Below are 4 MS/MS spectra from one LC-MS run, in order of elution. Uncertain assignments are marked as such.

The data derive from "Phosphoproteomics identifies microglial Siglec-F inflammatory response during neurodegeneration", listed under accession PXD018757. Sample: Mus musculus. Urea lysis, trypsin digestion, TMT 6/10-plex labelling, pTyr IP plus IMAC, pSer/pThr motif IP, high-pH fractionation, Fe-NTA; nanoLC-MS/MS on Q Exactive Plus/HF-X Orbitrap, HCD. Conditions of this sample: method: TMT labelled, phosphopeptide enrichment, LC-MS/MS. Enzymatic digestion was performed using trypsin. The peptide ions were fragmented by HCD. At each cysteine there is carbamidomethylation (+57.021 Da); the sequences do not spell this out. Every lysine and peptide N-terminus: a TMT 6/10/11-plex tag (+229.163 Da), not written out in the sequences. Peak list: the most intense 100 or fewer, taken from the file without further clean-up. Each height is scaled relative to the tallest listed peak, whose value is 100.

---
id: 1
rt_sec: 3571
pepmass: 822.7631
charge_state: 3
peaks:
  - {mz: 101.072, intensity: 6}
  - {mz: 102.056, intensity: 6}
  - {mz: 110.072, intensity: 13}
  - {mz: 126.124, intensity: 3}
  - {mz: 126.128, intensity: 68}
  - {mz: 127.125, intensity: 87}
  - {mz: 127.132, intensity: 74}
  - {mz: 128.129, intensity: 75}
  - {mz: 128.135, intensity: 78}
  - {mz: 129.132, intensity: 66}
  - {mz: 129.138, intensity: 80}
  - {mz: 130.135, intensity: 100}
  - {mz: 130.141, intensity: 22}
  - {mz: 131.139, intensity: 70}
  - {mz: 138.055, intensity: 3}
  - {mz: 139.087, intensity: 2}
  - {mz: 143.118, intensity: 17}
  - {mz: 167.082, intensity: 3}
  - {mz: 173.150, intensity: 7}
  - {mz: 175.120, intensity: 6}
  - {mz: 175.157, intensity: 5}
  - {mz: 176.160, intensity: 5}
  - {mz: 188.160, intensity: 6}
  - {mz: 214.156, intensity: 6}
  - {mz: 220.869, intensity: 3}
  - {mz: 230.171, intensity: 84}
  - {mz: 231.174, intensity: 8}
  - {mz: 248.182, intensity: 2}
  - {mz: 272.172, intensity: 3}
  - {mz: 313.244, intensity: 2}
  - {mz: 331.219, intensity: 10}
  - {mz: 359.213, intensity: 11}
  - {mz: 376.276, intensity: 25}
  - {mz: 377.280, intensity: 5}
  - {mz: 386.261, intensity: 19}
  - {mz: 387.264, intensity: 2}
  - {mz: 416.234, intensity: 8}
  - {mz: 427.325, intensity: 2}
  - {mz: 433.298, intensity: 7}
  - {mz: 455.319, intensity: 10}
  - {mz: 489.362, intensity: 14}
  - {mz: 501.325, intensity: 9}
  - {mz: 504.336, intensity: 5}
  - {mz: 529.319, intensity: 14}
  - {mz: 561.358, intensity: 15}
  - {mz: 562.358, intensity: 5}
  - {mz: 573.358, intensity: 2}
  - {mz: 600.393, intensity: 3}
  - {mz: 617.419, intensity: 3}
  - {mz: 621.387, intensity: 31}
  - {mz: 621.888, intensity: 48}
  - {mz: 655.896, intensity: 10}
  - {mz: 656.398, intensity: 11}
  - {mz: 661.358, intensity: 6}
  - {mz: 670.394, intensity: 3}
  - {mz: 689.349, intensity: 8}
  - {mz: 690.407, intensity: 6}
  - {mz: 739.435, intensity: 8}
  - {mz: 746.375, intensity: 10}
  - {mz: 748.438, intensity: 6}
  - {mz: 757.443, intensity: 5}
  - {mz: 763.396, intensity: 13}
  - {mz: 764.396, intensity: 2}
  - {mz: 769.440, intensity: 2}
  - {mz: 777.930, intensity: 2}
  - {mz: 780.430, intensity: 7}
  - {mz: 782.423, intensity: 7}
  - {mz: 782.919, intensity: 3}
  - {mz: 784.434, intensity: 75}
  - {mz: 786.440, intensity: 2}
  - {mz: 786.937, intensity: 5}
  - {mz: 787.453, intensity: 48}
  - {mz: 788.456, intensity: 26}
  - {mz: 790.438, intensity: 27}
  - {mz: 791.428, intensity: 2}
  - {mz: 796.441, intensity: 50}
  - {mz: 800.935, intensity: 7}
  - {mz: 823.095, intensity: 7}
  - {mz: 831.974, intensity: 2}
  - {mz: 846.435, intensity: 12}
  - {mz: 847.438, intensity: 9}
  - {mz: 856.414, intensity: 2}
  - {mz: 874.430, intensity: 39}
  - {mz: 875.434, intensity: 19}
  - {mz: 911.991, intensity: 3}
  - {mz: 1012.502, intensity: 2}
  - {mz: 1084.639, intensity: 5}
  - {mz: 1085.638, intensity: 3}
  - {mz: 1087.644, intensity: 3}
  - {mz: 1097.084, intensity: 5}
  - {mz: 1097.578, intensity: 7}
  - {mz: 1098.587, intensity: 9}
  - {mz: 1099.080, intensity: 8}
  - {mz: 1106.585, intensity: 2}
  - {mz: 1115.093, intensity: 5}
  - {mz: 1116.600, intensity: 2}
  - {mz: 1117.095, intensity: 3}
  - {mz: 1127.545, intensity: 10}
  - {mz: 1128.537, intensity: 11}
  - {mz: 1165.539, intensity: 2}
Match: EGLCGQPSS[Phospho]PKPEGAGK (0.99)
PTMs: phosphorylation on S9
Chemical formula: C94[13C]12H176N24[15N]3O35PS
Error: +3.3 ppm
Intensity explained: 71%
Peak assignments: 130.135 [tag reporter], 127.125 [tag reporter], 230.171 [cleaved tag], 129.138 [tag reporter], 128.135 [tag reporter], 128.129 [tag reporter], 127.132 [tag reporter], 131.139 [tag reporter], 126.128 [tag reporter], 129.132 [tag reporter], 787.453 [y6+], 874.430 [b6+], 621.387 [y8++], 788.456 [y6+ iso1], 376.276 [y1+], 130.141 [tag reporter], 875.434 [b6+ iso1], 561.358 [y4+], 529.319 [b3+], 846.435 [a6+], 359.213 [b1+], 656.398 [y9-H3PO4++ iso1], 1127.545 [b9-H3PO4+], 746.375 [b5+], 331.219 [a1+], 655.896 [y9-H3PO4++], 847.438 [a6+ iso1], 501.325 [a3+], 416.234 [b2+], 689.349 [b4+], 231.174 [cleaved tag iso1], 433.298 [y2+], 102.056 [E immonium], 690.407 [y5+], 101.072 [Q immonium], 661.358 [a4+], 504.336 [y3+], 377.280 [y1+ iso1], 562.358 [y4+ iso1], 126.124 [tag reporter], 769.440 [y6-H2O+], 856.414 [b6-H2O+], 791.428 [b11-H3PO4++]

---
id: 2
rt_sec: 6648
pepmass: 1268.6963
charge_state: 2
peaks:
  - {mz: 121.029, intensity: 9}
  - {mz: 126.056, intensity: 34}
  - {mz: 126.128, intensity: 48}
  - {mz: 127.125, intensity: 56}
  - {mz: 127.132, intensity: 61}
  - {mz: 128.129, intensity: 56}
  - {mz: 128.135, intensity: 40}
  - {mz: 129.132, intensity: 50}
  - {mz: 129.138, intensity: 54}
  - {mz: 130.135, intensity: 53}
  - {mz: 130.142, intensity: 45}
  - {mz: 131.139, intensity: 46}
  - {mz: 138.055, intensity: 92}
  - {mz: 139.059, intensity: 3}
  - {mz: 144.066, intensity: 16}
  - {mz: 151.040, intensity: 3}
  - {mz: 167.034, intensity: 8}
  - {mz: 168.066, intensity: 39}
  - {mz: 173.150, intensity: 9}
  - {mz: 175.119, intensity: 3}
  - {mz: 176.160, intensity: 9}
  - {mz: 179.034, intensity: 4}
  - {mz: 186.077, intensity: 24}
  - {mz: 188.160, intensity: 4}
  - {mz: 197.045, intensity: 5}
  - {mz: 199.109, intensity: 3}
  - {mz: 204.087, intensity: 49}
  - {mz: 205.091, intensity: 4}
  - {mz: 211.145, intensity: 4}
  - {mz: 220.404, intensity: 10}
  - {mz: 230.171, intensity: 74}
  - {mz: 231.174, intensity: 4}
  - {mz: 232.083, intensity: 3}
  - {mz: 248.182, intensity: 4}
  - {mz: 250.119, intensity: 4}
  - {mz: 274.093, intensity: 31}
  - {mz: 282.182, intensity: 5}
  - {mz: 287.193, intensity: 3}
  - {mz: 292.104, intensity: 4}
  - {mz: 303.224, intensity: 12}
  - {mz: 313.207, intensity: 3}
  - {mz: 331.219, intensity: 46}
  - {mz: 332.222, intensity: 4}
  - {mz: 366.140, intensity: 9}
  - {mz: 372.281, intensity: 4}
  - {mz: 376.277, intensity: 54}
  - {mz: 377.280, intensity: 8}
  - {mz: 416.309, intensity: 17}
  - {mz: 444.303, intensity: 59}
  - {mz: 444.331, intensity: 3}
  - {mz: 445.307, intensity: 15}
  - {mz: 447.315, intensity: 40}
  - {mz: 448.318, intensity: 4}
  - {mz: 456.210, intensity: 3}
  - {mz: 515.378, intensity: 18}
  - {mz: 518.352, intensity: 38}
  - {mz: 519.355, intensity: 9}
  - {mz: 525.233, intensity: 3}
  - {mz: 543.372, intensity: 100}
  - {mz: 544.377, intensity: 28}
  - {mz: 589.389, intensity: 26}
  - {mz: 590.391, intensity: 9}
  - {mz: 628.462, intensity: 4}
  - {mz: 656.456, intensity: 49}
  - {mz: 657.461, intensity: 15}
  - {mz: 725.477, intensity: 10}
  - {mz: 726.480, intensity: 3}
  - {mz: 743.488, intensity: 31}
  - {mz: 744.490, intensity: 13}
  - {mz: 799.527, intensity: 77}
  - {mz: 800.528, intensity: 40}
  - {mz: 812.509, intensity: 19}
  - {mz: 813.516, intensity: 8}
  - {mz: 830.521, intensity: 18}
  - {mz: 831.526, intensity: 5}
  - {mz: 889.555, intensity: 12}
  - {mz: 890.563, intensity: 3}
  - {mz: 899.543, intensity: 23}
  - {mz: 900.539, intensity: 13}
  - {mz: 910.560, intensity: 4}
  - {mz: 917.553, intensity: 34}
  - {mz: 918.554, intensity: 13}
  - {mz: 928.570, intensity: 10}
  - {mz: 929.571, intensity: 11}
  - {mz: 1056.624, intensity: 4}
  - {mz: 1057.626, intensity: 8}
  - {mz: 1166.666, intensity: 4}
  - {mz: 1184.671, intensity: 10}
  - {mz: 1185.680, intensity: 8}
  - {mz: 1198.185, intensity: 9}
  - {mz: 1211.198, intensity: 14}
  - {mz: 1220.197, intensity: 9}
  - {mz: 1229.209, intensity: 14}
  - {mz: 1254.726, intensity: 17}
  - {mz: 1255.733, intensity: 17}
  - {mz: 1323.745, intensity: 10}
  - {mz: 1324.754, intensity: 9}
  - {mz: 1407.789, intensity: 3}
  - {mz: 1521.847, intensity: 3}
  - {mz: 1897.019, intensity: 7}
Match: TLVLSSSPTS[Phospho]PTQEPLAAAK (0.95)
PTMs: phosphorylation on S10
Chemical formula: C103[13C]8H189N24[15N]2O38P
Error: +7.0 ppm
Intensity explained: 77%
Peak assignments: 543.372 [b3+], 799.527 [y6+], 230.171 [cleaved tag], 127.132 [tag reporter], 444.303 [b2+], 127.125 [tag reporter], 128.129 [tag reporter], 129.138 [tag reporter], 376.277 [y1+], 130.135 [tag reporter], 129.132 [tag reporter], 656.456 [b4+], 126.128 [tag reporter], 131.139 [tag reporter], 331.219 [b1+], 130.142 [tag reporter], 800.528 [y6+ iso1], 447.315 [y2+], 128.135 [tag reporter], 518.352 [y3+], 917.553 [b7+], 743.488 [b5+], 544.377 [b3+ iso1], 589.389 [y4+], 899.543 [b7-H2O+], 812.509 [b6-H2O+], 515.378 [a3+], 830.521 [b6+], 416.309 [a2+], 1255.733 [y10+ iso1], 1254.726 [y10+], 657.461 [b4+ iso1], 445.307 [b2+ iso1], 918.554 [b7+ iso1], 900.539 [b7-H2O+ iso1], 744.490 [b5+ iso1], 889.555 [a7+], 303.224 [a1+], 929.571 [y7+ iso1], 1184.671 [b10-H3PO4+], 1323.745 [y11-H3PO4+], 725.477 [b5-H2O+], 928.570 [y7+], 519.355 [y3+ iso1], 590.391 [y4+ iso1], 1324.754 [y11-H3PO4+ iso1], 377.280 [y1+ iso1], 813.516 [b6-H2O+ iso1], 1185.680 [b10-H3PO4+ iso1], 282.182 [internal PLA], 831.526 [b6+ iso1], 448.318 [y2+ iso1], 332.222 [b1+ iso1], 1056.624 [y8+], 628.462 [a4+], 231.174 [cleaved tag iso1], 910.560 [y7-H2O+], 211.145 [internal PL], 1521.847 [y13-H3PO4+], 456.210 [internal PTQE], 890.563 [a7+ iso1], 726.480 [b5-H2O+ iso1], 199.109 [internal PT]

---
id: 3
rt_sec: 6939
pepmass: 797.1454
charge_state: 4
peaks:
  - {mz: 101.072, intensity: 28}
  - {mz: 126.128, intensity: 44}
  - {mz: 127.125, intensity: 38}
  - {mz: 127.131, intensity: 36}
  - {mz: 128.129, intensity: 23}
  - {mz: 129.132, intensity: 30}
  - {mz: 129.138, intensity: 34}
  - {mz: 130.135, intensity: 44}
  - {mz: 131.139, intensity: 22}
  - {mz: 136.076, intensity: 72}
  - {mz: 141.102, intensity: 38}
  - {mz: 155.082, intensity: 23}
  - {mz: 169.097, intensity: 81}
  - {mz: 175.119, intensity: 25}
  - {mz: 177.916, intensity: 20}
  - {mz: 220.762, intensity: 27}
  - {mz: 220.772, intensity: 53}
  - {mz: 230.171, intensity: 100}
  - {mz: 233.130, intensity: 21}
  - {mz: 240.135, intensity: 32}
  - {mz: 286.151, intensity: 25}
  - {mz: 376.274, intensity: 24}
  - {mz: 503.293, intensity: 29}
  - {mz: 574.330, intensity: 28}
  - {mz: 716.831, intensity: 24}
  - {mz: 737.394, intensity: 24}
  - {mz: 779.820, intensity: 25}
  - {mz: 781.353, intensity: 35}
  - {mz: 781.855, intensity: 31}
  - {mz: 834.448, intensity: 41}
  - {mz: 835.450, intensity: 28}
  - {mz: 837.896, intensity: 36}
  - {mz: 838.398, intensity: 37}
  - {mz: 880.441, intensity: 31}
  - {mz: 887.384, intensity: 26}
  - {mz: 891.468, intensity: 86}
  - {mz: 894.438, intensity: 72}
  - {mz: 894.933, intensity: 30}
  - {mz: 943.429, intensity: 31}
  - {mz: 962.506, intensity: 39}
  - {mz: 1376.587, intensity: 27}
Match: YAAS[Phospho]DSEPERDELLVPAAAGPYATVQR (0.65); YAASDS[Phospho]EPERDELLVPAAAGPYATVQR (0.25)
Same sequence; the site is what is uncertain.
Peak assignments under the best match: 230.171 [cleaved tag], 891.468 [y8+], 169.097 [internal PA], 136.076 [Y immonium], 894.438 [b14-H3PO4++], 130.135 [tag reporter], 126.128 [tag reporter], 834.448 [y7+], 962.506 [y9+], 127.125 [tag reporter], 141.102 [internal PA-CO], 838.398 [b13-H3PO4++ iso1], 837.896 [b13-H3PO4++], 127.131 [tag reporter], 781.353 [b12-H3PO4++], 129.138 [tag reporter], 240.135 [internal PAA], 781.855 [b12-H3PO4++ iso1], 943.429 [b14++], 129.132 [tag reporter], 894.933 [b14-H3PO4++ iso1], 503.293 [y4+], 835.450 [y7+ iso1], 574.330 [y5+], 101.072 [Q immonium], 175.119 [y1+], 286.151 [y2-NH3+], 737.394 [y6+], 716.831 [b11-H3PO4++], 155.082 [internal GP], 128.129 [tag reporter], 131.139 [tag reporter]

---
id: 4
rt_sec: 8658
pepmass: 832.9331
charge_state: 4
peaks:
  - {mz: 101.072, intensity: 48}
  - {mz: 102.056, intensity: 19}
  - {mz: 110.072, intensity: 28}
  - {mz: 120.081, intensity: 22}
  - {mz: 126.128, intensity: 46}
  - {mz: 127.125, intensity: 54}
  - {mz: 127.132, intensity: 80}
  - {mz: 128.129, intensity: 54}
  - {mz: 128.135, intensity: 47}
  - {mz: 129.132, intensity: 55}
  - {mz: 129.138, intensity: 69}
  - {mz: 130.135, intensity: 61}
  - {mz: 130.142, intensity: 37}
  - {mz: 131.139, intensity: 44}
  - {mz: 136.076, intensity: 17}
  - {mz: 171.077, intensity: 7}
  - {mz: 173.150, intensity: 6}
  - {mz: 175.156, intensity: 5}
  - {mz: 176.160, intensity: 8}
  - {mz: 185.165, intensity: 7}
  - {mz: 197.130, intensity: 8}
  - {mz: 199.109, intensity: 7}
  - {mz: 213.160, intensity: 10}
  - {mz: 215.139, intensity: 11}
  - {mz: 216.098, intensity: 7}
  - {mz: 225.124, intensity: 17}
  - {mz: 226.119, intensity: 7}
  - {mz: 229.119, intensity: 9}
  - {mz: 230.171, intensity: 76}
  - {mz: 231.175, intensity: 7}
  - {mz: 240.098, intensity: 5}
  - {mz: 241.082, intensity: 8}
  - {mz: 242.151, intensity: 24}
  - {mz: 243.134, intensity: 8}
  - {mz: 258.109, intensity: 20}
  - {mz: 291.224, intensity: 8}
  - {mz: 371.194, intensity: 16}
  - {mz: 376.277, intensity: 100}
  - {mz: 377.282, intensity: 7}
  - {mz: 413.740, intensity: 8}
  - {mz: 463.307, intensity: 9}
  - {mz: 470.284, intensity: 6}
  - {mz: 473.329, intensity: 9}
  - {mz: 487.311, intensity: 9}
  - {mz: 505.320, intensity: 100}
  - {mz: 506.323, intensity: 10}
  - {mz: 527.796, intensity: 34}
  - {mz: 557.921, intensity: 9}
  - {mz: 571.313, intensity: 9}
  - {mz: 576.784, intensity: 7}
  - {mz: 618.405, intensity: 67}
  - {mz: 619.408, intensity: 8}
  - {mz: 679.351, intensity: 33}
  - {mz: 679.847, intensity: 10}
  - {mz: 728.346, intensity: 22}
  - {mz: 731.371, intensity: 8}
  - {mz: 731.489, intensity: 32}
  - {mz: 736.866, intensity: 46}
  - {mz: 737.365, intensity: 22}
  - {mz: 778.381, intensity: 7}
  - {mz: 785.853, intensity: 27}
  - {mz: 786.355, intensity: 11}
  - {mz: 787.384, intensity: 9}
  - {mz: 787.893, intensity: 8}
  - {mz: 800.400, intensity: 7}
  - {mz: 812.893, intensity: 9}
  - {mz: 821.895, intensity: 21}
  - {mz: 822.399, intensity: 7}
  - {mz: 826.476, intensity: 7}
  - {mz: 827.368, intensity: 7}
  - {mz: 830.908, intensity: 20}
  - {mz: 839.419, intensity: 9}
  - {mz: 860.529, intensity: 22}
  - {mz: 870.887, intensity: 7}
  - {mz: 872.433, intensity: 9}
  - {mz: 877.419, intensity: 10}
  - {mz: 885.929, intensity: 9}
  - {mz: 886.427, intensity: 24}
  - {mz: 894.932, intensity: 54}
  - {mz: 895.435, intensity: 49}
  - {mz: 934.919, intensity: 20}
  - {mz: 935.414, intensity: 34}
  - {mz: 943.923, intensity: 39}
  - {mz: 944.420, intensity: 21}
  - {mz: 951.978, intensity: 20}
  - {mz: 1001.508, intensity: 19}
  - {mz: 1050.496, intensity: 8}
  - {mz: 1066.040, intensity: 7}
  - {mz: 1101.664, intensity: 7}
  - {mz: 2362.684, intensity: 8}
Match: RLSNGS[Phospho]IDSTDDTSQIVELQELLEK (0.75); RLS[Phospho]NGSIDSTDDTSQIVELQELLEK (0.20)
Same sequence; the site is what is uncertain.
Peak assignments under the best match: 376.277 [y1+], 505.320 [y2+], 127.132 [tag reporter], 230.171 [cleaved tag], 129.138 [tag reporter], 618.405 [y3+], 130.135 [tag reporter], 129.132 [tag reporter], 128.129 [tag reporter], 894.932 [b15-H3PO4++], 127.125 [tag reporter], 895.435 [b15-H3PO4++ iso1], 101.072 [Q immonium], 128.135 [tag reporter], 126.128 [tag reporter], 736.866 [b12-H3PO4++], 131.139 [tag reporter], 943.923 [b15++], 130.142 [tag reporter], 935.414 [b15-NH3++], 527.796 [b8-H3PO4++], 679.351 [b11-H3PO4++], 731.489 [y4+], 785.853 [b12++], 242.151 [internal QI], 728.346 [b11++], 737.365 [b12-H3PO4++ iso1], 860.529 [y5+], 944.420 [b15++ iso1], 934.919 [b15-H2O++], 258.109 [internal QE], 830.908 [b14-H3PO4++], 102.056 [E immonium], 225.124 [internal EL-H2O], 371.194 [internal ELQ], 215.139 [internal EL-CO], 786.355 [b12++ iso1], 506.323 [y2+ iso1], 679.847 [b11-H3PO4++ iso1], 213.160 [internal IV], 787.384 [b13-H3PO4++], 487.311 [y2-H2O+], 229.119 [internal ID], 571.313 [b9-H3PO4++], 619.408 [y3+ iso1], 413.740 [b6-H3PO4++], 243.134 [internal EL], 231.175 [cleaved tag iso1], 870.887 [b14-H2O++], 826.476 [b6-H3PO4+], 576.784 [b8++], 216.098 [internal SQ], 377.282 [y1+ iso1], 185.165 [internal IV-CO], 827.368 [b13-H2O++], 470.284 [b7-H3PO4++], 240.098 [internal QE-H2O]